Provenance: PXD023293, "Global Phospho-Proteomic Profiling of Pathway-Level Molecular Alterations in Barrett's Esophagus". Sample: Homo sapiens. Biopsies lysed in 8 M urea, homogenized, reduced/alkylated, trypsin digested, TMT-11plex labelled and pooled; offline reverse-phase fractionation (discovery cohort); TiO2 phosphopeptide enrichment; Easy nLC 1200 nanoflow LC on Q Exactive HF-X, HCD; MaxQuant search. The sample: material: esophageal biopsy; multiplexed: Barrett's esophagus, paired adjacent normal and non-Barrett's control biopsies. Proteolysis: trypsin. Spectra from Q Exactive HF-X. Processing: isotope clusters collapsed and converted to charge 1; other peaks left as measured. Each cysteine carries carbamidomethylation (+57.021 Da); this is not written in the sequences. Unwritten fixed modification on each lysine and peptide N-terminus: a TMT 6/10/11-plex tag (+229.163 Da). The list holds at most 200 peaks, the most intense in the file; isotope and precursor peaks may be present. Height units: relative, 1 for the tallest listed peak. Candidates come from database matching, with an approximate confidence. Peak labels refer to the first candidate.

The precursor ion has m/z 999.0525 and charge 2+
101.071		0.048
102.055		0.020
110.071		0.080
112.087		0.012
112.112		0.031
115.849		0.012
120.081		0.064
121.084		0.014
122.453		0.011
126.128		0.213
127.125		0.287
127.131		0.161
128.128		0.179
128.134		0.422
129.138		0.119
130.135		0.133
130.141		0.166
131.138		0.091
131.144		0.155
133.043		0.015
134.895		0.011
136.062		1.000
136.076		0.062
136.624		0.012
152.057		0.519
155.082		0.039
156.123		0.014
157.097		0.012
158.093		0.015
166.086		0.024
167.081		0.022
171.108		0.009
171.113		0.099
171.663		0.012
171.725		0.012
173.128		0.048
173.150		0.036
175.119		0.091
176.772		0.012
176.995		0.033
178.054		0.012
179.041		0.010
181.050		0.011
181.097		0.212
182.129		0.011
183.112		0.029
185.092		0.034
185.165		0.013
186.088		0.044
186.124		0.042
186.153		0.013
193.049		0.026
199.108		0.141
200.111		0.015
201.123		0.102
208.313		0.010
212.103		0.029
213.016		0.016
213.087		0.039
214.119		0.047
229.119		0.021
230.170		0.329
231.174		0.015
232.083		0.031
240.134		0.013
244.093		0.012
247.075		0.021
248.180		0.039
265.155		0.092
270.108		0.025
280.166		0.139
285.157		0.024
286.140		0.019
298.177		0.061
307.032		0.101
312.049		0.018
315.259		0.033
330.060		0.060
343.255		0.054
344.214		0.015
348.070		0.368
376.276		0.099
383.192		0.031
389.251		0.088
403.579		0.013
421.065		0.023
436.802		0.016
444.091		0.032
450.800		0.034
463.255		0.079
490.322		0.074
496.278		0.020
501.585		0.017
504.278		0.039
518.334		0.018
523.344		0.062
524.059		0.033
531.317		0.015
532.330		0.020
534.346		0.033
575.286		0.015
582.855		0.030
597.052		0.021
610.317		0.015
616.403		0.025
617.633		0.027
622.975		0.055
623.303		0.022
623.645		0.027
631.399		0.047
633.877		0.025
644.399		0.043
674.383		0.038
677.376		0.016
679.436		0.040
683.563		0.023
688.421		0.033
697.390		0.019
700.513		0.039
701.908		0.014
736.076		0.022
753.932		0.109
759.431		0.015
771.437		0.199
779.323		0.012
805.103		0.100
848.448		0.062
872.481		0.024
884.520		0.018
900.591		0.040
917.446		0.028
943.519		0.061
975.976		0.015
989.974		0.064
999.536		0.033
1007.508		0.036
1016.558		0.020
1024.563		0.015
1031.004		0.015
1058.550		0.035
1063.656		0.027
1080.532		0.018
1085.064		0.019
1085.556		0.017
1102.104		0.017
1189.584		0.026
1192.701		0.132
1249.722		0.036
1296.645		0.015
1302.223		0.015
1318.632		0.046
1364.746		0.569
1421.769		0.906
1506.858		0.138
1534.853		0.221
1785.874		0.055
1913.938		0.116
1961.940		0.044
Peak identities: 166.086 [y1 +F] | 265.155 [y2 +V] | 463.255 [y4 +PT] | 343.255 [b1 +I] | 700.513 [b2 +K] | 900.591 [b4 +AE] | 1063.656 [b5 +Y] | 1192.701 [b6 +E] | 1249.722 [b7 +G] | 1364.746 [b8 +D] | 1421.769 [b9 +G] | 1534.853 [b10 +I] | 315.259 [a1] | 1506.858 [a10] | 280.166 [int(PTV-H2O)] | 286.140 [int(DGI)] | 298.177 [int(PTV)] | 383.192 [int(DGIP)] | 102.055 [immonium E] | 120.081 [immonium F] | 136.076 [immonium Y] | 230.170 [whole tag] | 126.128 [tag reporter] | 127.125 [tag reporter] | 127.131 [tag reporter] | 128.128 [tag reporter] | 128.134 [tag reporter] | 129.138 [tag reporter] | 130.135 [tag reporter] | 130.141 [tag reporter] | 131.138 [tag reporter] | 131.144 [tag reporter] | 121.084 [immonium F M+1] | 231.174 [whole tag M+1]
Shortlist:
* IKAEYEGDGIPTVF | high, 99%
Mods: only the fixed ones | Elemental formula: C87[13C]8H147N17[15N]2O27 | Precursor error: -0.9 ppm | Explained intensity: 45% | Backbone bonds with an ion: 11 of 13 | Protein match: Bifunctional phosphoribosylaminoimidazole carboxylase/phosphoribosylaminoimidazole succinocarboxamide synthetase (PAICS, P22234) | Location: 312-325 | Protein's organism: Homo sapiens | Precursor neutral mass: 1996.090 Da | Specificity: one end was not made by the enzyme | Stretches of unproven order: A3-E4, P11-T12